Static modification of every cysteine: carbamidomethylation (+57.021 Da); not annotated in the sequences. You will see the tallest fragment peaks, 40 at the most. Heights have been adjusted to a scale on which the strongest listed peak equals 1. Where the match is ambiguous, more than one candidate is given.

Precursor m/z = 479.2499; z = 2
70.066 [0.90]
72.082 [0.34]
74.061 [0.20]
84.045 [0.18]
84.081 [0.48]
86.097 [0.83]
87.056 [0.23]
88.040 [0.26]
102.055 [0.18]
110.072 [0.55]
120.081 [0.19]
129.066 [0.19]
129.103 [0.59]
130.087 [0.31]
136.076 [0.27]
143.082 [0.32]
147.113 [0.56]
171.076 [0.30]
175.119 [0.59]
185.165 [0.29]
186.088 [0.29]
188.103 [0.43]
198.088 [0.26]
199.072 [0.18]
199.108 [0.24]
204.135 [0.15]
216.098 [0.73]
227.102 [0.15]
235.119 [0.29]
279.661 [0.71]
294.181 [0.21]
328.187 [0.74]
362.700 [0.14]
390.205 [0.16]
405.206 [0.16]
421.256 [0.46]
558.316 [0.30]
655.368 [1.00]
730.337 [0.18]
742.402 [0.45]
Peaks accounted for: 175.119 y1, 421.256 y3, 558.316 y4, 279.661 y4^2, 655.368 y5, 328.187 y5^2, 742.402 y6, 216.098 b2, 362.700 y6-H2O^2, 198.088 b2-H2O, 199.072 b2-NH3, 87.056 a1, 188.103 a2, 235.119 internal-PH, 70.066 Imm-P, 72.082 Imm-V, 74.061 Imm-T, 110.072 Imm-H, 120.081 Imm-F
Leading candidate: NTSPHFVR
Reliability: 99%
Elemental formula: C42H64N14O12
Calculated monoisotopic mass: 956.4828 Da
Error: +2.5 ppm
From protein: Myosin-11 (nmy-1, Q20641)
Observed mass: 956.485 Da
Order not shown by the fragments: N1-T2, F6-V7

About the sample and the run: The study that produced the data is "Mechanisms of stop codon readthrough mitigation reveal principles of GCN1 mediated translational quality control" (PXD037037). The study's record names Caenorhabditis elegans and Homo sapiens. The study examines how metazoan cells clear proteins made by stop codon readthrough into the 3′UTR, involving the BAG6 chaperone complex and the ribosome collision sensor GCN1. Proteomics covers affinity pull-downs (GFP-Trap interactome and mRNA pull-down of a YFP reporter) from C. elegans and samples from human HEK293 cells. The proteins were cleaved with trypsin. Spectra from Q Exactive HF, fragmentation method HCD.